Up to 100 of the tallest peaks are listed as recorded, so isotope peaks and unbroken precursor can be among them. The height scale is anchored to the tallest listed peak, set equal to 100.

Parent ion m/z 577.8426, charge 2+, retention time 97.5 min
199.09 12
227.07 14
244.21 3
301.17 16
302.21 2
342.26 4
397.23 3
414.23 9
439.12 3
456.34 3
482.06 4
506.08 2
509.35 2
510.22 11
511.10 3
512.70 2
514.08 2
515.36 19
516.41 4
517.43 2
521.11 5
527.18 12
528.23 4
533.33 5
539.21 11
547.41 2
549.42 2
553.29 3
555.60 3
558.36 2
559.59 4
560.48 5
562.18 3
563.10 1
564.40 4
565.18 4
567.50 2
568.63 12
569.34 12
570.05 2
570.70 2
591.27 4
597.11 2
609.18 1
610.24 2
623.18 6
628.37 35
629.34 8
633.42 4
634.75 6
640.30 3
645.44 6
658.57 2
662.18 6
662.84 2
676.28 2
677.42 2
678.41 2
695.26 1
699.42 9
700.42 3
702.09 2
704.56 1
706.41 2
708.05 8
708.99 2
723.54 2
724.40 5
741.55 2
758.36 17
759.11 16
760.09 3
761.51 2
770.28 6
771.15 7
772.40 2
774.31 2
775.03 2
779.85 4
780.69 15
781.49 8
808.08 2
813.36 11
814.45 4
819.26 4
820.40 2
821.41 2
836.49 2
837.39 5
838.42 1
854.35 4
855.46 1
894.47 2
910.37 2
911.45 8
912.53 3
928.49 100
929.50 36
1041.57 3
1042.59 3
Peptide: LIDQATGVIPK
Est. probability: 80%
Not ruled out: anything else - 20%
Fragment assignments: y2 (244.21); y4 (456.34); y8 (813.36); y9 (928.49); y10 (1041.57); b2 (227.07); b3 (342.26); b7 (699.42); b9 (911.45); y9-18 (910.37); b9-17 (894.47); a2 (199.09); precursor-18^2+ (568.63); b7 isotope (700.42); y8 isotope (814.45); b9 isotope (912.53); y9 isotope (929.50)

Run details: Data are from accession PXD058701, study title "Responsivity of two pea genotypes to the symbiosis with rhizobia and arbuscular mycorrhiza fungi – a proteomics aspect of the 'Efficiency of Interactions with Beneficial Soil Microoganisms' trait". The specimen is from Lathyrus oleraceus. Recorded for this sample: strain: k-8274 (cv. Vendevil, highly responsive); material: root; treatment: Rhizobium leguminosarum bv. viciae RCAM 1026 + arbuscular mycorrhizal fungi; time: 4 weeks growth; medium: non-sterile soil. The proteins had been digested by trypsin. Measured on LTQ Orbitrap (CID). MS2 resolution: low (0.5 m/z tolerance).